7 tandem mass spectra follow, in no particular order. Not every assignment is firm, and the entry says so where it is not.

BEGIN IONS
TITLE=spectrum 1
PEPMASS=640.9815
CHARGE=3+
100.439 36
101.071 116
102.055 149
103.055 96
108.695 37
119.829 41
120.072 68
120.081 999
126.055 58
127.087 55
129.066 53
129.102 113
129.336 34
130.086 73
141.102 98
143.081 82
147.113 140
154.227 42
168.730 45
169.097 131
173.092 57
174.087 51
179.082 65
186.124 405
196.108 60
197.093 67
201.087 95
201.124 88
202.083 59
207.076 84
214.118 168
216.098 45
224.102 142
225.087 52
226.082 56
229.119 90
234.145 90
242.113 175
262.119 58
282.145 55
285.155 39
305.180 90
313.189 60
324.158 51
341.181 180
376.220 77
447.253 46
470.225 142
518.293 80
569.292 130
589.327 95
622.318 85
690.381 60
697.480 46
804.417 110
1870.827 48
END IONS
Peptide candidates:
  [Acetyl]-QAVEVAENSFNTAAAAASK [85%]
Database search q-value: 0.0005 | Precursor neutral mass: 1919.923 Da | Order not fixed by the main ion series: Q1-A2, A6-F10
Peak identities: imm. Q at 101.071, imm. E at 102.055, imm. F at 120.081, y1-H2O at 129.102, y1-NH3 at 130.086, a1 at 143.081, y1 at 147.113, internal-TA at 173.092, internal-NS-CO at 174.087, internal-AE at 201.087, internal-VE-CO at 201.124, internal-NS at 202.083, a2 at 214.118, internal-NT at 216.098, b2-H2O at 224.102, b2-NH3 at 225.087, internal-VE at 229.119, y2 at 234.145, b2 at 242.113, internal-FN at 262.119, internal-AAAA at 285.155, y3 at 305.180, a3 at 313.189, b3-NH3 at 324.158, b3 at 341.181, y4 at 376.220, y5 at 447.253, b4 at 470.225, y6 at 518.293, b5 at 569.292, y7 at 589.327, b6-H2O at 622.318, y8 at 690.381, y9 at 804.417

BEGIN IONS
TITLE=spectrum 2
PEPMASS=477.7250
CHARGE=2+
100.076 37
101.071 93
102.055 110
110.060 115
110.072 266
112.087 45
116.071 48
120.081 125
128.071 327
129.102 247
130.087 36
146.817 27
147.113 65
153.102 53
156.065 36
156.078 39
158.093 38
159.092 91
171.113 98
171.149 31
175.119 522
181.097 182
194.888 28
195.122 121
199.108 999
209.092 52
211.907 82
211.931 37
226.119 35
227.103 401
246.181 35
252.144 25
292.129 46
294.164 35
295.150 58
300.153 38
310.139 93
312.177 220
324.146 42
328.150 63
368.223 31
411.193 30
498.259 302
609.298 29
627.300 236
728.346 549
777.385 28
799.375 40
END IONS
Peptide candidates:
  [Delta:H(2)C(2)]-EATEWHR [85%]
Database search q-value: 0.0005 | Precursor neutral mass: 953.435 Da | Order not fixed by the main ion series: none
Peak identities: imm. E at 102.055, imm. H at 110.072, imm. R-NH3 at 112.087, a1 at 128.071, b1 at 156.065, y1-NH3 at 158.093, imm. W at 159.092, y1 at 175.119, a2 at 199.108, b2-H2O at 209.092, b2 at 227.103, y2-NH3 at 295.150, a3 at 300.153, b3-H2O at 310.139, y2 at 312.177, internal-WH at 324.146, b3 at 328.150, y3 at 498.259, y4 at 627.300, y5 at 728.346

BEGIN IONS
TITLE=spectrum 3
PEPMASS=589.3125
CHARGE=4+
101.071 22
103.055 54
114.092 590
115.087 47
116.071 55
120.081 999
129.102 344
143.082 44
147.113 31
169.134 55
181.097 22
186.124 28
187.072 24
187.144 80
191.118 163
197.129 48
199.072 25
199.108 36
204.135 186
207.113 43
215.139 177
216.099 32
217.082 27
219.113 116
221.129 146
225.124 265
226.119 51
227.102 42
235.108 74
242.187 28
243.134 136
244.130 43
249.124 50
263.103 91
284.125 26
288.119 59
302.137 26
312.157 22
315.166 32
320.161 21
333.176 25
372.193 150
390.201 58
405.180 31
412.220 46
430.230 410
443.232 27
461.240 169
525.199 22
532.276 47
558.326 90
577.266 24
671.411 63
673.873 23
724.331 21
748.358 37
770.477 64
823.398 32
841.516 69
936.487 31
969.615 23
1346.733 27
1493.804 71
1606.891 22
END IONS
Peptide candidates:
  [Acetyl]-VTFAADTLFDFDKAVLKPEGK [90%]
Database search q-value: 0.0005 | Precursor neutral mass: 2353.221 Da | Order not fixed by the main ion series: V1-T2, D6-T7, D10-D12
Peak identities: a1 at 114.092, internal-AA-CO at 115.087, imm. F at 120.081, y1-H2O at 129.102, internal-AA at 143.082, y1 at 147.113, y2-H2O at 186.124, internal-AD at 187.072, internal-FA-CO at 191.118, internal-DT-H2O at 199.072, internal-PE-CO at 199.108, y2 at 204.135, a2 at 215.139, internal-DT at 217.082, internal-FA at 219.113, internal-TF-CO at 221.129, b2-H2O at 225.124, internal-PE at 227.102, internal-FD-CO at 235.108, internal-LK at 242.187, b2 at 243.134, internal-DK at 244.130, internal-TF at 249.124, internal-FD at 263.103, internal-PEG at 284.125, internal-ADT at 288.119, y3-H2O at 315.166, internal-TFA at 320.161, y3 at 333.176, b3-H2O at 372.193, b3 at 390.201, internal-FAAD at 405.180, y4-H2O at 412.220, y4 at 430.230, b4-H2O at 443.232, b4 at 461.240, internal-FDFD at 525.199, b5 at 532.276, y5 at 558.326, y6 at 671.411, y12²⁺ at 673.873, b7 at 748.358, y7 at 770.477, y8 at 841.516, y9 at 969.615, y12 at 1346.733, y13 at 1493.804, y14 at 1606.891

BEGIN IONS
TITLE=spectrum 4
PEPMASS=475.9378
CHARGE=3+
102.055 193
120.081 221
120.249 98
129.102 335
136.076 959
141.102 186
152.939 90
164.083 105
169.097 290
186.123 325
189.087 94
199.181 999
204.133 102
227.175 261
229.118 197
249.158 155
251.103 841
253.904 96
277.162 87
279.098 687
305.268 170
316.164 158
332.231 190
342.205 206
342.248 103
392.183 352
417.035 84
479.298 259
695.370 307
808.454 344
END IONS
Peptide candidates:
  IIDYIISEFKK[Carbamidomethyl] [40%]
  IIDYIISEFK[Carbamidomethyl]K [35%]
Precursor neutral mass: 1424.792 Da
Peak identities for the leading candidate: imm. E at 102.055, imm. F at 120.081, imm. Y at 136.076, y1-H2O at 186.123, a2 at 199.181, y1 at 204.133, b2 at 227.175, internal-ID at 229.118, internal-DY-CO at 251.103, internal-DY at 279.098, y2 at 332.231, b3 at 342.205, internal-IDY at 392.183, y3 at 479.298, y5 at 695.370, y6 at 808.454

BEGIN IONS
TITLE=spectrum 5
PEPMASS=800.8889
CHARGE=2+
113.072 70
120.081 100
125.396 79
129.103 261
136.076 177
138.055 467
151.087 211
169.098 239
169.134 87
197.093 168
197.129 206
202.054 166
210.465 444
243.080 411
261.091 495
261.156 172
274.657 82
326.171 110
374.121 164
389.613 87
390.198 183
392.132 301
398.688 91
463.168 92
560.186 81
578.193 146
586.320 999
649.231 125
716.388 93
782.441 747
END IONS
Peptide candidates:
  [Acetyl]-AM[Oxidation]MADAAVPVPVEGGK [85%]
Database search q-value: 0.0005 | Precursor neutral mass: 1599.763 Da | Order not fixed by the main ion series: A1-M2, A7-V8, P9-V10, P11-V12, G14-K16
Peak identities: y1-H2O at 129.103, internal-VP-CO at 169.134, b2-CH4SO at 197.093, internal-VP at 197.129, b2-H2O at 243.080, b2 at 261.091, y3 at 261.156, internal-PVE at 326.171, b3-H2O at 374.121, y4 at 390.198, b3 at 392.132, b4 at 463.168, b5-H2O at 560.186, b5 at 578.193, y6 at 586.320, b6 at 649.231, y8 at 782.441

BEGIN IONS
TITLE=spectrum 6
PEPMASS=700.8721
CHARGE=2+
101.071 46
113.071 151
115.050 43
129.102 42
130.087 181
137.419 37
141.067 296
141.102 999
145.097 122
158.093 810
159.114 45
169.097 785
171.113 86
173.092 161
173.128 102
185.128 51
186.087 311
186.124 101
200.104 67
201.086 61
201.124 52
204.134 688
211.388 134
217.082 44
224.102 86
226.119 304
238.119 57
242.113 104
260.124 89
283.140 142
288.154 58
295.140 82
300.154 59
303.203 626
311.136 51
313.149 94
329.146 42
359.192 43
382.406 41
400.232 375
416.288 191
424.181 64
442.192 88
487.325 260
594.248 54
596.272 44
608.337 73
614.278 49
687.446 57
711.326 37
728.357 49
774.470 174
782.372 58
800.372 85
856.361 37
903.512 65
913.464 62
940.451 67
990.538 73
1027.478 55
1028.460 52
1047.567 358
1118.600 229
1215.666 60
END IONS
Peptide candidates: no peptide assigned
Precursor neutral mass: 1399.730 Da

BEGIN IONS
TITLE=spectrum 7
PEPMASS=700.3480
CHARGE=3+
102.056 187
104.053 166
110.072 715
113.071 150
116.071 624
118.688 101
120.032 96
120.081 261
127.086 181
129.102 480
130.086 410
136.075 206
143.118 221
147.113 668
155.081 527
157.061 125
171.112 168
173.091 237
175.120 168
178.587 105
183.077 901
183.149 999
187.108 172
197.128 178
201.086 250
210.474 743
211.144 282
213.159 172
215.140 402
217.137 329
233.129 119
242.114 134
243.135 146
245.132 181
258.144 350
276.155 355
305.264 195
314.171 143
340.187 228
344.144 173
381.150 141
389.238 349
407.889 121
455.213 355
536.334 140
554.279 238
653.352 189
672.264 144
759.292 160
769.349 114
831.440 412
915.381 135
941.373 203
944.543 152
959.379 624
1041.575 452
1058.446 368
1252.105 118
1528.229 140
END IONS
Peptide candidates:
  [Acetyl]-TGSSGFHQDVPLEDVVIEK [40%]
Precursor neutral mass: 2098.022 Da
Peak identities: imm. E at 102.056, imm. H at 110.072, a1 at 116.071, imm. F at 120.081, y1-H2O at 129.102, y1-NH3 at 130.086, y1 at 147.113, a2 at 173.091, b2-H2O at 183.077, internal-PL-CO at 183.149, internal-VP at 197.128, b2 at 201.086, internal-PL at 211.144, internal-VI at 213.159, internal-LE-CO at 215.140, internal-LE at 243.135, y2-H2O at 258.144, y2 at 276.155, internal-DVV at 314.171, internal-PLE at 340.187, internal-EDV at 344.144, internal-HQD at 381.150, y3 at 389.238, internal-PLED at 455.213, internal-PLEDV at 554.279, internal-PLEDVV at 653.352, y7 at 831.440, b9-H2O at 941.373, b9 at 959.379, y9 at 1041.575, b10 at 1058.446

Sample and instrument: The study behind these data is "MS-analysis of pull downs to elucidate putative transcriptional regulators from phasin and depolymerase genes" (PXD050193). Material from Cupriavidus necator H16 was analysed. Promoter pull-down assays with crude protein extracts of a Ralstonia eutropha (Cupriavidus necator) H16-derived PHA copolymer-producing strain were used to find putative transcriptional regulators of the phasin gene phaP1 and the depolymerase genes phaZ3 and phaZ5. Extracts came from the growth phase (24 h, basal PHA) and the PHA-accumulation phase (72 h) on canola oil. Proteins were cut into peptides with trypsin. Run on Q Exactive HF. Peaks come from MaxQuant's processed lists, in which most multiply charged fragments are given as 1+.